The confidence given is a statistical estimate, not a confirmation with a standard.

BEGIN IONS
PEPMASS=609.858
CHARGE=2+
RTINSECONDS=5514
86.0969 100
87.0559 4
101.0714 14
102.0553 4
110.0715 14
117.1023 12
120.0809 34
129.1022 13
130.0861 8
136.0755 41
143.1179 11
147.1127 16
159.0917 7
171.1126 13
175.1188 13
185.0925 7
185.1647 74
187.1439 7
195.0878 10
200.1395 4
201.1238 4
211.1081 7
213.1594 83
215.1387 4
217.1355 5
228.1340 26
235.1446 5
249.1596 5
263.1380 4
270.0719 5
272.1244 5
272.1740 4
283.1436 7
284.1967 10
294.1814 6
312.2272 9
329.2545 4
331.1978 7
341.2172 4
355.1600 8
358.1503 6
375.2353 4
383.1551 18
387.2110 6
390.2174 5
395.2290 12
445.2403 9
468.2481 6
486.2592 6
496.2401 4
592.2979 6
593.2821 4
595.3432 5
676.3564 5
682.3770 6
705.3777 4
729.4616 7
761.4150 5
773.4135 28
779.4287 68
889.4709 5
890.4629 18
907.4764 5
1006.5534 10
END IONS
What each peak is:
Imm-L/I 86.0969
Imm-Q 101.0714
Imm-F 120.0809
y1-H2O 129.1022
y1-NH3 130.0861
y1 147.1127
internal PS 185.0925
a2 185.1647
internal LT-CO 187.1439
internal VQ-CO 200.1395
internal SL 201.1238
b2 213.1594
internal LT 215.1387
internal VQ 228.1340
internal PSS 272.1244
y2 294.1814
b3 312.2272
internal LVQ 341.2172
y7²⁺ 390.2174
y3 395.2290
y8-H2O²⁺ 445.2403
y5 595.3432
y6 682.3770
y7-H2O 761.4150
y7 779.4287
y8-H2O 889.4709
y8-NH3 890.4629
y9 1006.5534
Proposed peptide: VLVQPSSLTFK
Confidence in the match: almost certain
Mods: none
Elemental formula: C57H95N13O16
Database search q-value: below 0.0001
Taxon: Glycine max
Precursor neutral mass: 1217.701 Da
Order not fixed by the main ion series: V1-L2, S7-L8

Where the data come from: The biological material was derived from Glycine max. Sample conditions: material: leaf; setting: growth chamber, vermiculite; time: 28 days after planting. Proteins were digested with trypsin. The measurements were made on Q Exactive HF.